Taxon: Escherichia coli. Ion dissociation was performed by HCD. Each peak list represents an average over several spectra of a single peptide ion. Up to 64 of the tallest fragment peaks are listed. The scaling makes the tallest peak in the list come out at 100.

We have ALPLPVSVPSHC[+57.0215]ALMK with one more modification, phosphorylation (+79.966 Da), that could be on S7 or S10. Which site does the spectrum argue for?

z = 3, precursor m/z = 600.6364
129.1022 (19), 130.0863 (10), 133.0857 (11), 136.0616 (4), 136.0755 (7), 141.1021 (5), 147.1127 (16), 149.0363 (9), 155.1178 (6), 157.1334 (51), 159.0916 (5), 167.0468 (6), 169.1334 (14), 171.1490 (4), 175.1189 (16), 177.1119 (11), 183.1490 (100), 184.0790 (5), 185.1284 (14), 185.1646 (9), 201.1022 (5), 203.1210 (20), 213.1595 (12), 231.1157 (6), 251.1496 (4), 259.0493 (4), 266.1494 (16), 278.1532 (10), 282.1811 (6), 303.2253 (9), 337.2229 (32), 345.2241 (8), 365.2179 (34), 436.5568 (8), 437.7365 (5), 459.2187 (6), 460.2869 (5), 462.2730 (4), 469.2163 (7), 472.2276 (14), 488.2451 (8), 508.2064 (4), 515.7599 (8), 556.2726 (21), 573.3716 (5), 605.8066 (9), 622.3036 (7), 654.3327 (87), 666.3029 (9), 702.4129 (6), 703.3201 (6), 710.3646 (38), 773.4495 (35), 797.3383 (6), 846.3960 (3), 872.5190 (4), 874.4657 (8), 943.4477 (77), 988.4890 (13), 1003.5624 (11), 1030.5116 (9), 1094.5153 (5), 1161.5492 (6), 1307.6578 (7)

Agreement with y8++ at 472.2276, y7 at 846.3960 and y8 at 943.4477 is found for S7 but not for S10. The site is S7, and the peptide is written ALPLPVS[+79.9663]VPSHC[+57.0215]ALMK.

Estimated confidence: 99%
Identified fragments: y1-H2O at 129.1022 | y1-NH3 at 130.0863 | y1 at 147.1127 | a2 at 157.1334 | b2 at 185.1284 | y2 at 278.1532 | b3 at 282.1811 | y4 at 462.2730 | y8++ at 472.2276 | y10-H3PO4++ at 556.2726 | b6-H2O at 573.3716 | y11-H3PO4++ at 605.8066 | y5 at 622.3036 | y12-H3PO4++ at 654.3327 | internal PSHC[+57.0215]AL at 666.3029 | y12++ at 703.3201 | y7 at 846.3960 | y8 at 943.4477 | y12-H3PO4 at 1307.6578